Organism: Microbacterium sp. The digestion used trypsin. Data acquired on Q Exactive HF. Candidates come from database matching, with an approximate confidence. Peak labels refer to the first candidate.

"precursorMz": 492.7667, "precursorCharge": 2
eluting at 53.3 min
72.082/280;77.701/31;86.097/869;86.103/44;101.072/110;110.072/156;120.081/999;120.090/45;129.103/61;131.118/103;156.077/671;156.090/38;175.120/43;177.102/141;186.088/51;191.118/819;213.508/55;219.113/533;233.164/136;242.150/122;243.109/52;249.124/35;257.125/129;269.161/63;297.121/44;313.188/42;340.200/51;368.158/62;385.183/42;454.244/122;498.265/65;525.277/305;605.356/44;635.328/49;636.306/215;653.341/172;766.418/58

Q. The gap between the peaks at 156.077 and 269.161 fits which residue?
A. The step is 113.084; leucine or isoleucine (L/I) has residue mass 113.084 and matches it.

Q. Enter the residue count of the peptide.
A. 9 amino acid residues.

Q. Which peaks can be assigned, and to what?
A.
y1 +H: 156.077
y2 +L: 269.161
y3 +A: 340.200
y4 +N: 454.244
y5 +A: 525.277
y6 +Q: 653.341
y7 +I: 766.418
b2 +AF: 219.113
y6-NH3: 636.306
a2: 191.118
int AN: 186.088
int IQ: 242.150
int ANA: 257.125
int IQA: 313.188
int QANA: 385.183
imm. L/I: 86.097
imm. Q: 101.072
imm. H: 110.072
imm. F: 120.081

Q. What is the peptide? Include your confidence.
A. AFIQANALH, confident

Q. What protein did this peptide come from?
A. Threonine synthase (thrC, A0A4Y4B651, Microbacterium maritypicum), residues 459 to 467 (shared; other genes: 1).

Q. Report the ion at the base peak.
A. The peak at m/z 120.081 belongs to imm. F, i.e. the immonium ion of phenylalanine.

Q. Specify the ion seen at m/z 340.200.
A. Identity of m/z 340.200: y3 - the last 3 residues (ALH), charge 1+.